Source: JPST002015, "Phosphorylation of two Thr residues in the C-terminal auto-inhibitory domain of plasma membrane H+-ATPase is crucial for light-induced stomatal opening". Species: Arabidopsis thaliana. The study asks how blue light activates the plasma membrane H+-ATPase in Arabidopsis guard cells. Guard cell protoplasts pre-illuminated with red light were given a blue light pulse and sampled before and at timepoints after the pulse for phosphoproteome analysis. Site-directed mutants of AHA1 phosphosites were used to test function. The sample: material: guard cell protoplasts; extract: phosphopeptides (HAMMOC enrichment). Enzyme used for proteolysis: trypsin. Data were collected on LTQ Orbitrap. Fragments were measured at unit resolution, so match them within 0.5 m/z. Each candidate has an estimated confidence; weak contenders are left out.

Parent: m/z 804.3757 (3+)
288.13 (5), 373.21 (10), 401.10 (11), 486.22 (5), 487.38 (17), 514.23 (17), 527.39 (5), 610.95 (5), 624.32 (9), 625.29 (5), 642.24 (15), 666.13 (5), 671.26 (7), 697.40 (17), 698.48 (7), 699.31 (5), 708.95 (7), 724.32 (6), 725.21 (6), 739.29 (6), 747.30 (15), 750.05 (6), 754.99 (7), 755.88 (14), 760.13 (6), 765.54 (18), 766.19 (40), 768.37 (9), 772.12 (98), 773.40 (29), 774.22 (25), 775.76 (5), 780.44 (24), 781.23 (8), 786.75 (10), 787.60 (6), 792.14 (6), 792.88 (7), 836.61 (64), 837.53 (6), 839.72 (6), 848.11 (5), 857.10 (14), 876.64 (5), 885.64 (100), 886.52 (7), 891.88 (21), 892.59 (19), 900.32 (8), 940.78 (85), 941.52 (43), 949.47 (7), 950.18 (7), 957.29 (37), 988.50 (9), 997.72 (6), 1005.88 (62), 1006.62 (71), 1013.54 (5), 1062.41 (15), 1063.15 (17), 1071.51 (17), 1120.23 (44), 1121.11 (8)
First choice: ATDILQGS(+79.97)PVES(+79.97)GPTTPLPDKK
Confidence: medium
Also possible: ATDILQGS(+79.97)PVESGPTT(+79.97)PLPDKK - very low
The site of the modification is ambiguous.
Precursor neutral mass: 2410.105 Da
Identified fragments under the best match:
288.13 5 b3
373.21 10 y3-NH3 or a4
401.10 11 b4
486.22 5 a5
487.38 17 y4
514.23 17 b5
527.39 5 y10(2+)
610.95 5 y11(2+)
624.32 9 b6-H2O
625.29 5 none
642.24 15 b6
666.13 5 none
671.26 7 none
697.40 17 y6
698.48 7 y6 13C
699.31 5 none
708.95 7 none
724.32 6 y14-H3PO4(2+)
725.21 6 none
739.29 6 none
747.30 15 y20(3+)
750.05 6 none
754.99 7 none
755.88 14 none
760.13 6 none
765.54 18 none
766.19 40 none
768.37 9 b8-H3PO4
772.12 98 parent-H3PO4(3+)
773.40 29 y14(2+)
774.22 25 none
775.76 5 none
780.44 24 y7-H2O
781.23 8 none
786.75 10 none
787.60 6 none
792.14 6 none
792.88 7 none
836.61 64 y16-H3PO4(2+)
837.53 6 none
839.72 6 none
848.11 5 none
857.10 14 y15(2+)
876.64 5 none
885.64 100 y16(2+)
886.52 7 none
891.88 21 none
892.59 19 none
900.32 8 y17-H3PO4(2+)
940.78 85 none
941.52 43 none
949.47 7 y17(2+)
950.18 7 none
957.29 37 none
988.50 9 none
997.72 6 none
1005.88 62 y18(2+)
1006.62 71 none
1013.54 5 y19-H3PO4(2+)
1062.41 15 b10 or y19(2+)
1063.15 17 none
1071.51 17 y20-H3PO4(2+)
1120.23 44 y20(2+)
1121.11 8 none